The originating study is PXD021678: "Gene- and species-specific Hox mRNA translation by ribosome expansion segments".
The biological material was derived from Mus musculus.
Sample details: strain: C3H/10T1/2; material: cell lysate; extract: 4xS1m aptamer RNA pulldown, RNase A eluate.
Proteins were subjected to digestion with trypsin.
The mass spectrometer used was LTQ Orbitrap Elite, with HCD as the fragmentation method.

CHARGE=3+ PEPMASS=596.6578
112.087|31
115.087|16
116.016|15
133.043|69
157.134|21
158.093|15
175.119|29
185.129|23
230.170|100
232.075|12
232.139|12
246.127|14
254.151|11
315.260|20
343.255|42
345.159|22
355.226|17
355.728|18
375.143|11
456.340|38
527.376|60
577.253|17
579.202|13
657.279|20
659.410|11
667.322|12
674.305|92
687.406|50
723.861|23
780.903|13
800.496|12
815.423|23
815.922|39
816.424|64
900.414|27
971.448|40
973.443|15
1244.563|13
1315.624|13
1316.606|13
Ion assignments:
175.119  y1
232.139  y2
577.253  y5
674.305  y6
343.255  b1
456.340  b2
527.376  b3
687.406  b4
800.496  b5
158.093  y1-NH3
375.143  y3-NH3
657.279  y6-NH3
900.414  y8-NH3
971.448  y9-NH3
1244.563  y11-NH3
315.260  a1
659.410  a4
157.134  internal LA-CO
185.129  internal LA
232.075  internal AC(+57.02)
345.159  internal LAC(+57.02)
112.087  immonium R-NH3
133.043  immonium C(cam)
230.170  whole tag
Sequence: (+229.16)-LLAC(+57.02)IASRPGQC(+57.02)GR [very high]
Chemical formula: C71[13C]4H131N24[15N]O21S2 | Precursor error: +1.0 ppm | Bond coverage: 9 of 13 | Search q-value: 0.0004 | Taxon: Mus musculus | Order not fixed by the main ion series: A6-R8, G10-C12